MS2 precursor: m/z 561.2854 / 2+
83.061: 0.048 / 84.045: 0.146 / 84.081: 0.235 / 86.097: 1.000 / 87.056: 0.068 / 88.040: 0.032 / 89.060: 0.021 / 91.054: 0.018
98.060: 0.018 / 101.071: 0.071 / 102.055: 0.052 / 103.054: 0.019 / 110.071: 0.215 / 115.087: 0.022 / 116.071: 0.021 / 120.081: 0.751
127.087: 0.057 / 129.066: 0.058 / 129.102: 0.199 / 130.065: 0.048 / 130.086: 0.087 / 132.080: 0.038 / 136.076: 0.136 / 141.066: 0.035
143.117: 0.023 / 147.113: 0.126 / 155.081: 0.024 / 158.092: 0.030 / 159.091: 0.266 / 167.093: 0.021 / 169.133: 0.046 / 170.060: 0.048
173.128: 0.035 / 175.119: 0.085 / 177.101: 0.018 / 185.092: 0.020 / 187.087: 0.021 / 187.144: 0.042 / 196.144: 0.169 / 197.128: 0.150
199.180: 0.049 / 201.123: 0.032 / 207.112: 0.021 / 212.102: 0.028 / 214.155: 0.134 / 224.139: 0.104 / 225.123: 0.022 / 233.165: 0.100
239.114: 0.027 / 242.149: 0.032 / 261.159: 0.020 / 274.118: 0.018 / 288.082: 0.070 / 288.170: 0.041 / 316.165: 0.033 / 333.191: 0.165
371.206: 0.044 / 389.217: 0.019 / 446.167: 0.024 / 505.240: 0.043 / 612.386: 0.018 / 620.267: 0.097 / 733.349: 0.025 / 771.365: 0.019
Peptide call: QLFIDGDWK
Match confidence: 0.99
Modifications: none; Calculated monoisotopic mass: 1120.5553 Da; Error: +0.8 ppm; Bond coverage: 6 of 8; Order taken from the database: Q1-L2, G6-D7
Peak annotations:
| m/z | ion |
|---|---|
| 147.113 | y1 |
| 333.191 | y2 |
| 505.240 | y4 |
| 620.267 | y5 |
| 733.349 | y6 |
| 242.149 | b2 |
| 389.217 | b3 |
| 129.102 | y1-H2O |
| 130.086 | y1-NH3 |
| 316.165 | y2-NH3 |
| 224.139 | b2-H2O |
| 225.123 | b2-NH3 |
| 371.206 | b3-H2O |
| 771.365 | b7-H2O |
| 101.071 | a1 |
| 214.155 | a2 |
| 233.165 | internal LF-CO |
| 261.159 | internal LF |
| 288.082 | internal DGD |
| 84.045 | Imm-Q-NH3 |
| 84.081 | Imm-K-NH3 |
| 86.097 | Imm-L/I |
| 88.040 | Imm-D |
| 120.081 | Imm-F |
| 159.091 | Imm-W |

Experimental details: The proteins underwent trypsin digestion. Fragmented using HCD.